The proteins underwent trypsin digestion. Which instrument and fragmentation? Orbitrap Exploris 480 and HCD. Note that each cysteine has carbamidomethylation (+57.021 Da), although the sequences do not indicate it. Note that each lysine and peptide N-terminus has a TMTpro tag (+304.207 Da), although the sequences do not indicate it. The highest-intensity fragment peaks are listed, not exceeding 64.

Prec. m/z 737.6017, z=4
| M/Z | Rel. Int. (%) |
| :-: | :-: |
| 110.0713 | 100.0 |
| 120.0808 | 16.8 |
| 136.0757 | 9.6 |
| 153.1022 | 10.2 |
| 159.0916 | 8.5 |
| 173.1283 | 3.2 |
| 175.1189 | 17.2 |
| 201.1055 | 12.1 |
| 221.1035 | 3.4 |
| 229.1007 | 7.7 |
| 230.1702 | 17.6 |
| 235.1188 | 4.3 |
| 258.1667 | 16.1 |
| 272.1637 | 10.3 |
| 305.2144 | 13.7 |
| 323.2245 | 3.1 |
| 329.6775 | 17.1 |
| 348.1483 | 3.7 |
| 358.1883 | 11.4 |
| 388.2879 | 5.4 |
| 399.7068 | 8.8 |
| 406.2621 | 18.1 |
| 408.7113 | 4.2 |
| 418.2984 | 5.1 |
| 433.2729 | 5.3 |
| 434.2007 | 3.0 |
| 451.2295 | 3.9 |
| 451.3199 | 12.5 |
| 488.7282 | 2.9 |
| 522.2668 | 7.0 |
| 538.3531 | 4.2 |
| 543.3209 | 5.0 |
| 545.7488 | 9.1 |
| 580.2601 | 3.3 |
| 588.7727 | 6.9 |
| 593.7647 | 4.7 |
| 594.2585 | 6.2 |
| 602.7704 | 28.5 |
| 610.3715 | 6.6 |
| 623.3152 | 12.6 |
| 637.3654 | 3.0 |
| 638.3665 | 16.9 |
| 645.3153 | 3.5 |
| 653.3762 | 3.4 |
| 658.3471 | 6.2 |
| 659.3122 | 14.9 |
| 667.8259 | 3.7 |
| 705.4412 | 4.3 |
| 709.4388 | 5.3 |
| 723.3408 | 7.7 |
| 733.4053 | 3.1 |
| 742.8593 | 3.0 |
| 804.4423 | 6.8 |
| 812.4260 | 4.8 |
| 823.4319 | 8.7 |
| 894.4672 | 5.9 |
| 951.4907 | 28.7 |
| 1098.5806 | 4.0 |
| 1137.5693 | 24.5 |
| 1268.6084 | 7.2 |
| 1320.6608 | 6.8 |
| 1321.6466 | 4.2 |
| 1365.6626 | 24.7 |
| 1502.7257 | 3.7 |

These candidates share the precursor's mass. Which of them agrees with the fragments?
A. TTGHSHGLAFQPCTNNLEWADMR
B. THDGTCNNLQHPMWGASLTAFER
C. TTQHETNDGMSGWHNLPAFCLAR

B. Series b and y, matched ions: 3 for A, 23 for B and 2 for C.

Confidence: 0.99
Peak assignments:
mz,ion
175.1189,y1+
451.2295,y3+
522.2668,y4+
623.3152,y5+
823.4319,y7+
894.4672,y8+
951.4907,y9+
1137.5693,y10+
1268.6084,y11+
1365.6626,y12+
1502.7257,y13+
406.2621,b1+
543.3209,b2+
272.1637,b2++
658.3471,b3+
329.6775,b3++
358.1883,b4++
408.7113,b5++
488.7282,b6++
545.7488,b7++
602.7704,b8++
659.3122,b9++
723.3408,b10++
434.2007,y3-NH3+
742.8593,y13-H2O++
399.7068,b5-H2O++
593.7647,b8-H2O++
594.2585,b8-NH3++
201.1055,int(PM-CO)
229.1007,int(PM)
235.1188,int(HP)
110.0713,imm(H)
120.0808,imm(F)
159.0916,imm(W)
305.2144,tag ion